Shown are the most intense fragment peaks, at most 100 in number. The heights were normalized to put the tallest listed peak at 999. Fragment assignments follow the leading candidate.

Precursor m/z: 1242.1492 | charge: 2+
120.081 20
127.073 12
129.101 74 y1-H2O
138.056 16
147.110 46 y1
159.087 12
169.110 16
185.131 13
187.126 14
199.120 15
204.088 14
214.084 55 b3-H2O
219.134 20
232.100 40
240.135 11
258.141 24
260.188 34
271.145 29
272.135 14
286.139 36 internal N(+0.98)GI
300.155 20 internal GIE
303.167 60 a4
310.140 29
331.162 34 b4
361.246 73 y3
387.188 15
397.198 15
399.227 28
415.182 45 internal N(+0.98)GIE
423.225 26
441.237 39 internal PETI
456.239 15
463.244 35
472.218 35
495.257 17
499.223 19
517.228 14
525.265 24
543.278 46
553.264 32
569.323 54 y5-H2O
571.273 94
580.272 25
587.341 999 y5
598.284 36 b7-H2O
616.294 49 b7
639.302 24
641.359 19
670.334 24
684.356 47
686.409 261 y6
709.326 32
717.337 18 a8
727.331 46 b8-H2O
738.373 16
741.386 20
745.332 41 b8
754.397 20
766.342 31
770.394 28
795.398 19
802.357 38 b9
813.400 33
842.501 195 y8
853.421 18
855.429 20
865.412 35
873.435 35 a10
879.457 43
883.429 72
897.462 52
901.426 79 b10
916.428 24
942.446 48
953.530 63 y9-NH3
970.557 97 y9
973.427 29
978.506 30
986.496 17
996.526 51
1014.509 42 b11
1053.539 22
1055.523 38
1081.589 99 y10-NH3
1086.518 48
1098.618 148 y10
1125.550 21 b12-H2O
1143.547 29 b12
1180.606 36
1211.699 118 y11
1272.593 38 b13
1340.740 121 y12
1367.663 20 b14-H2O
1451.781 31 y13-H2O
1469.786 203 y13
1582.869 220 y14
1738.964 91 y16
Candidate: SSGVN(+0.98)GIEGVIEEIQQGVVPETIK
Confidence: good, 95%
Competing matches: none in contention
Modifications: deamidation on N5
Formula: C107H179N27O40
Calculated mass: 2482.2803 Da
Error: +1.4 ppm
Precursor neutral mass: 2482.284 Da

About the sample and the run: The protein sample was treated with trypsin for digestion.